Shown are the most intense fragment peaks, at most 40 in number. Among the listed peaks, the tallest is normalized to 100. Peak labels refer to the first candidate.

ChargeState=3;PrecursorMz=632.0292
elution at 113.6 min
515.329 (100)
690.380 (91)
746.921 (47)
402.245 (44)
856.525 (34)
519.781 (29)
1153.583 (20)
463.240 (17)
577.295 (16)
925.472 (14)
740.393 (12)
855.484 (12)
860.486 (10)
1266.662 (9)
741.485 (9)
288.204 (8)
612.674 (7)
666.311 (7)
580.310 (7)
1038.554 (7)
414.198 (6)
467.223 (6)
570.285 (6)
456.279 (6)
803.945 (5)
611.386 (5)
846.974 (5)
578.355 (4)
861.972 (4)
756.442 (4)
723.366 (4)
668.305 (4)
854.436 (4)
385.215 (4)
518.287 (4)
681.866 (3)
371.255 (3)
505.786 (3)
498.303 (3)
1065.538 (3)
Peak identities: 288.204: y2 +LR, 402.245: y3 +N, 515.329: y4 +I, 741.485: y6 +IL, 371.255: y6++, 856.525: y7 +D, 855.484: y16++, 385.215: b4, 570.285: b6 +NA, 740.393: b8 +GI, 854.436: b9 +N, 925.472: b10 +A, 1038.554: b11 +I, 1153.583: b12 +D, 1266.662: b13 +I, 498.303: y4-NH3, 611.386: y5-NH3, 746.921: y14-NH3++, 846.974: y16-NH3++, 723.366: b8-NH3, 414.198: NAID internal
Match: ALAENAGINAIDILINLR
Certainty: 99%
Mods: none | Monoisotopic mass: 1893.0684 Da | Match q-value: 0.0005 | Observed mass: 1893.066 Da | Order not fixed by the main ion series: A1-L2, A3-E4, N5-A6, G7-I8, L17-R18

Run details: Recorded for this sample: organism: acid mine drainage microbial community; material: biofilm; time: time point 0; setting: laboratory bioreactor, 40 °C, aerobic. Digestion protease: trypsin. MS2 spectra: CID, acquired on LTQ Orbitrap Velos.